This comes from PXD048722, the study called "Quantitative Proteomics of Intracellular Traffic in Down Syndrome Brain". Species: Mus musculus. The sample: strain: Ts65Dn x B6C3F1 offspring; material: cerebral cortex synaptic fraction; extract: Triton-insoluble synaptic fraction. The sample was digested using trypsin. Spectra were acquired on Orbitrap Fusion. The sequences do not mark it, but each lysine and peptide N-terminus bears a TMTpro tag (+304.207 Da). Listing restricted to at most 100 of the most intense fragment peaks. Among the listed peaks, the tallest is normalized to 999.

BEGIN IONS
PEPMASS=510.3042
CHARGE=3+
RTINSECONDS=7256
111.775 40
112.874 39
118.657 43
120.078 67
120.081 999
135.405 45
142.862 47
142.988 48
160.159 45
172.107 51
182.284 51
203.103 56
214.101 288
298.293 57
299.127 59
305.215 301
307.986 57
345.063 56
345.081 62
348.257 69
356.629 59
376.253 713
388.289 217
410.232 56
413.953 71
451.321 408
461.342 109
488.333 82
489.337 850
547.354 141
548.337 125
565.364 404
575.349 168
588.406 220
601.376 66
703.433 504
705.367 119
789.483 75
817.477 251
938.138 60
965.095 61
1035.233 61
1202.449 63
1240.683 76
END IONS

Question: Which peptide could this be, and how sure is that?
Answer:
  ALVDNFNK (prob. 0.99)

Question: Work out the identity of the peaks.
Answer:
120.081  F immonium
489.337  b2
376.253  b1
703.433  b4
451.321  y1
565.364  y2
305.215  cleaved tag
817.477  b5
588.406  b3
547.354  y2-H2O
548.337  y2-NH3
461.342  a2
789.483  a5
348.257  a1

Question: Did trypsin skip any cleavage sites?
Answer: No, none.

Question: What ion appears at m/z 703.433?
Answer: What appears at m/z 703.433 is b4, namely the first 4 residues (ALVD), charge 1+.

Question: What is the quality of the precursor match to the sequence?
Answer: The theoretical value, m/z 510.3042, yields a relative error of +0.1 ppm.